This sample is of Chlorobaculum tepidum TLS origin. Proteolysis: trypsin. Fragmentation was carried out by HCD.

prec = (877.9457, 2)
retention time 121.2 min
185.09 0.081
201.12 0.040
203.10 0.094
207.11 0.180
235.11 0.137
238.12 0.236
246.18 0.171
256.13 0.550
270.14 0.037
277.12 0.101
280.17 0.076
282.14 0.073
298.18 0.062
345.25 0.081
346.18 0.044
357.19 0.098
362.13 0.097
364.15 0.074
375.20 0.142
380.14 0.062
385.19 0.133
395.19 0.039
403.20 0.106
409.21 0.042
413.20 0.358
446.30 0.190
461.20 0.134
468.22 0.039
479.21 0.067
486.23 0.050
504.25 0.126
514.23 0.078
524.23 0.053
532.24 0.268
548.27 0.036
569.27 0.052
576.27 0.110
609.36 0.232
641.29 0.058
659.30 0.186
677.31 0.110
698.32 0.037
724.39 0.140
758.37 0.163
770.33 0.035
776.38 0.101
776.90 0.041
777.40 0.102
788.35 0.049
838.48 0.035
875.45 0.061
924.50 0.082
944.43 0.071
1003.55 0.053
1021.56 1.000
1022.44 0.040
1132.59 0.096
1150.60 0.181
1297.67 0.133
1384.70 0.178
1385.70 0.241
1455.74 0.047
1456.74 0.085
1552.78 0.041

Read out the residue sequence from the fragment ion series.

Precursor at m/z 877.9457 and 2+, hence neutral mass 1753.877 Da.

y ions: C-terminus first, starting mass water plus a proton (19.018):
y2 246.18: +227.16 = a gap consistent with K + V
y3 345.25: +99.07 = V
y4 446.30: +101.05 = T
y5 609.36: +163.06 = Y
y6 724.39: +115.03 = D
y8 924.50: +200.11 = a gap consistent with L/I + S, or T + V
y9 1021.56: +97.06 = P
y10 1150.60: +129.04 = E
y11 1297.67: +147.07 = F
y12 1384.70: +87.03 = S
y13 1455.74: +71.04 = A
y14 1552.78: +97.04 = P
Taking the last y ion from MH+ leaves 202.10 = maybe T + T

What the steps support is <gap 202.10>PASFEP<gap 200.11>DYTV<gap 227.16>; they leave the rest open.

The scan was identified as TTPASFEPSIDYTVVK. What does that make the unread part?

TT accounts for the 202.10 gap (calc. 202.095).
SI accounts for the 200.11 gap (calc. 200.116).
VK accounts for the 227.16 gap (calc. 227.163).
Whole peptide: calculated 1753.877 Da, measured 1753.877.

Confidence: 0.99
Interpreted peaks:
y2 +VK	246.18
y3 +V	345.25
y4 +T	446.30
y5 +Y	609.36
y6 +D	724.39
y8 +SI	924.50
y9 +P	1021.56
y10 +E	1150.60
y11 +F	1297.67
y12 +S	1384.70
y13 +A	1455.74
y14 +P	1552.78
y14^2	776.90
b2 +TT	203.10
y9-H2O	1003.55
y10-H2O	1132.59
b2-H2O	185.09
b3-H2O	282.14
internal-PAS-H2O	238.12
internal-PAS	256.13
internal-TPA	270.14
internal-PSI-H2O	280.17
internal-PSI	298.18
internal-DYT-H2O	362.13
internal-SFE	364.15
internal-DYT	380.14
internal-PASF	403.20
internal-PSID	413.20
internal-SFEP	461.20
internal-SIDY	479.21
internal-PASFE	532.24
internal-PSIDY	576.27
internal-PSIDYT	677.31
y12 iso1	1385.70